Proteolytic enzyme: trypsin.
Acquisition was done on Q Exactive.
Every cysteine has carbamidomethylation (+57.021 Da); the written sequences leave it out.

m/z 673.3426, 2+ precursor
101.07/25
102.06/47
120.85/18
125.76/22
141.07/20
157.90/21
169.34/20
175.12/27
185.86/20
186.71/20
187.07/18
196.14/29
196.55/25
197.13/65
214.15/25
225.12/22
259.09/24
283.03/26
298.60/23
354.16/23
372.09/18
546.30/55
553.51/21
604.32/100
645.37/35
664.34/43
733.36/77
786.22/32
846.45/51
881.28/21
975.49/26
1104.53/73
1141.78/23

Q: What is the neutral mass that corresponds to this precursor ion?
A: Result 1344.671 Da; calc: (m/z − 1.00728) × 2.

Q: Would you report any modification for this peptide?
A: No modification to report.

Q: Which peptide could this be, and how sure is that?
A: QLEELEGAGMLR
Certainty: 99%
Other candidates: none close

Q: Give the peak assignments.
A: 604.32 = y6, 733.36 = y7, 1104.53 = y10, 846.45 = y8, 102.06 = imm E, 664.34 = precursor-18^2+, 175.12 = y1, 975.49 = y9, 214.15 = a2, 101.07 = a1, 259.09 = int EE, 354.16 = b3-17, 225.12 = b2-17, 187.07 = int EG